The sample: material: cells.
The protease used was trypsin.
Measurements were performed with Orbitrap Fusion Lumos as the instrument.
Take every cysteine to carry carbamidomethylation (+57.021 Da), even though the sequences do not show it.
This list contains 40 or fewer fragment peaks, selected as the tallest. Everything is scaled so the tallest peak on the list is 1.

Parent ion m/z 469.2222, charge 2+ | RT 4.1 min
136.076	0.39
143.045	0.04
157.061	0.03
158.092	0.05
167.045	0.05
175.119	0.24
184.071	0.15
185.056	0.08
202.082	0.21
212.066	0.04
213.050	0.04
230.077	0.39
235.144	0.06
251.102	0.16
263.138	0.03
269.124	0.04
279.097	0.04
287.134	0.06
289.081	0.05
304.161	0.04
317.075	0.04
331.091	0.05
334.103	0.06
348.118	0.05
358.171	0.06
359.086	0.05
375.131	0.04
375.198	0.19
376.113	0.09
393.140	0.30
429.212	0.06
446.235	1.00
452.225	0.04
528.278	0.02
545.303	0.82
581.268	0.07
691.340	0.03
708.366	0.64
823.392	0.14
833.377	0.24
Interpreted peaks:
136.076 Y immonium
158.092 y1-NH3
175.119 y1
202.082 a2
212.066 b2-H2O
213.050 b2-NH3
230.077 b2
235.144 YV-CO internal
251.102 DY-CO internal
263.138 YV internal
279.097 DY internal
287.134 y2-NH3
304.161 y2
358.171 y3-NH3
375.131 b3-H2O
375.198 y3
376.113 b3-NH3
393.140 b3
429.212 y4-NH3
446.235 y4
528.278 y5-NH3
545.303 y5
691.340 y6-NH3
708.366 y6
823.392 y7
Assignment: NDYVAAER, probability 99%
Modifications: none | Matched intensity: 83% | Bond coverage: 7 of 7 | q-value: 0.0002 | Stretches of unproven order: none